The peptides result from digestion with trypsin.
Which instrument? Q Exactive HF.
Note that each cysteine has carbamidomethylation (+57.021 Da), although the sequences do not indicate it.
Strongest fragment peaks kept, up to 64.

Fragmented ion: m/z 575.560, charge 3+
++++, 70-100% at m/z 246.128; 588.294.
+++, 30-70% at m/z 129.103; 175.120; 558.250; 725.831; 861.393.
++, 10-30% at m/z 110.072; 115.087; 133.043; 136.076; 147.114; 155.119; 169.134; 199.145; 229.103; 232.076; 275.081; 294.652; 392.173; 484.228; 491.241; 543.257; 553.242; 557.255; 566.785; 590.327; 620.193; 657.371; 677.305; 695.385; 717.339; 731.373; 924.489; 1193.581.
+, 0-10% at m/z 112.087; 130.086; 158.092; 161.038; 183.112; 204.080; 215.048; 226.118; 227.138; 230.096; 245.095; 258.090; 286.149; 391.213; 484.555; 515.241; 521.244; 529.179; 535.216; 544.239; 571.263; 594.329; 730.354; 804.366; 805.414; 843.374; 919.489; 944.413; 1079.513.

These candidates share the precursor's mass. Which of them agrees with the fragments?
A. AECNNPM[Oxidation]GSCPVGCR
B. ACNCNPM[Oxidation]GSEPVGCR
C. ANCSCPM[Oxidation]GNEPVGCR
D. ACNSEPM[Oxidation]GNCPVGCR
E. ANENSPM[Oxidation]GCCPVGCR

It's B: ACNCNPM[Oxidation]GSEPVGCR. Ion matches (b and y): 6 for A, 12 for B, 7 for C, 7 for D and 6 for E.

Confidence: 99%
Fragment ions:
mz,ion
246.128,y(4)++
588.294,y(5)
175.120,y(1)
861.393,y(8)
620.193,b(5)
133.043,immonium C(cam)
232.076,b(2)
294.652,y(5)++
392.173,y(3)
717.339,y(6)
491.241,y(4)
275.081,internal CN
553.242,y(10)++
112.087,immonium R-NH3
204.080,a(2)
245.095,internal PM[Oxidation]
544.239,y(10)-H2O++
521.244,y(10)-CH4SO++
843.374,y(8)-H2O
571.263,y(5)-NH3
804.366,y(7)
158.092,y(1)-NH3